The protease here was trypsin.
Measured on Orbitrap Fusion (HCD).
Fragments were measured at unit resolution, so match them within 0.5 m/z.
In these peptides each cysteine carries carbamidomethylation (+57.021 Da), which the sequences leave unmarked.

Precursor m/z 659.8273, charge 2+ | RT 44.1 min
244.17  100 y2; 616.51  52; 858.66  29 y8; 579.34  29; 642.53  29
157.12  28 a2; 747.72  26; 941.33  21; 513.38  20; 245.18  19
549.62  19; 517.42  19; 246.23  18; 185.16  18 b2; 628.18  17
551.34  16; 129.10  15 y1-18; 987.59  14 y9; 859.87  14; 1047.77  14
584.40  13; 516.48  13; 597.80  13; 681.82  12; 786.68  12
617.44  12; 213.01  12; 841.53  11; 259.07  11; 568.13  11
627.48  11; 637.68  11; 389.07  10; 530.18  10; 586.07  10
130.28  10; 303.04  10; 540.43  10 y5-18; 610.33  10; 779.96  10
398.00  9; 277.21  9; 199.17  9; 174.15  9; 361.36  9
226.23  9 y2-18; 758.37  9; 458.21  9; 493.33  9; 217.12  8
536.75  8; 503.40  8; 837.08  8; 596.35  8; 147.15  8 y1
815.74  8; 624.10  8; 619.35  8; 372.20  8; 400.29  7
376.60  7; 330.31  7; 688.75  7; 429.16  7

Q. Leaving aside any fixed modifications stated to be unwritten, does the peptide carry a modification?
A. Yes, it is modified: oxidation on M3.

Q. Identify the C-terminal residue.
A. That is lysine (K).

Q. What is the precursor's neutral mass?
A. Result 1317.640 Da; calc: (m/z − 1.00728) × 2.

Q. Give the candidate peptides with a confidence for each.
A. AIM(+15.99)EGGWQSVPK [very strong]

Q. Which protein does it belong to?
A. Electron transfer flavoprotein-ubiquinone oxidoreductase (KEC54_23795, A0AAX3WCS3), residues 307 to 318 (not unique: other genes encoding it, 2).

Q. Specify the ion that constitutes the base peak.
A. Ion: y2. m/z: 244.17. Corresponds to the last 2 residues (PK), charge 1+.

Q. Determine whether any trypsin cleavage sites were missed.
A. No missed cleavages.